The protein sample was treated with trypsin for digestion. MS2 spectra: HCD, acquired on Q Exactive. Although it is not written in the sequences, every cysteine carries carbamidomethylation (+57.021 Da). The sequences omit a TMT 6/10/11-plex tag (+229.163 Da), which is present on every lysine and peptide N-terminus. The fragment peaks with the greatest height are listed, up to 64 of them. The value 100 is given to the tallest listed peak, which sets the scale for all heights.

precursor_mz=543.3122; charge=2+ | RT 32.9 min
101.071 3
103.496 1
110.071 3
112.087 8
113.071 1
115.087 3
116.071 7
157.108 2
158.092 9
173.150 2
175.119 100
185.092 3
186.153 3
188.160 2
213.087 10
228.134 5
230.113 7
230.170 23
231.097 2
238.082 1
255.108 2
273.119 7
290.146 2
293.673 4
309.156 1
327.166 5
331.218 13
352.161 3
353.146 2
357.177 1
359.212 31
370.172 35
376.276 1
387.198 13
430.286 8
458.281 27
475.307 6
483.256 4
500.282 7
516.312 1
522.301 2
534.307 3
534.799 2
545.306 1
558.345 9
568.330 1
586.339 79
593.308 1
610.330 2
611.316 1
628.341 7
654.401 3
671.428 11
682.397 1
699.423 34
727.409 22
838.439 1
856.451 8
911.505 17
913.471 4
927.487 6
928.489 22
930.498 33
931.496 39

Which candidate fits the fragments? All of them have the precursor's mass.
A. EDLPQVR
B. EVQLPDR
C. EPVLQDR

Result: B, EVQLPDR. Matched b and y ions: 4 for A, 11 for B and 5 for C.

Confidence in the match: very strong, 99%
Annotation:
101.071	imm Q
112.087	imm R-NH3
157.108	y1-H2O
158.092	y1-NH3
175.119	y1
185.092	int. PD-CO
213.087	int. PD
228.134	int. VQ
230.170	intact tag
273.119	y2-NH3
290.146	y2
331.218	a1
359.212	b1
370.172	y3-NH3
387.198	y3
430.286	a2
458.281	b2
483.256	y4-NH3
500.282	y4
534.307	p-H2O++
534.799	p-NH3++
558.345	a3
568.330	b3-H2O
586.339	b3
610.330	y5-H2O
611.316	y5-NH3
628.341	y5
671.428	a4
682.397	b4-NH3
699.423	b4
727.409	y6
911.505	b6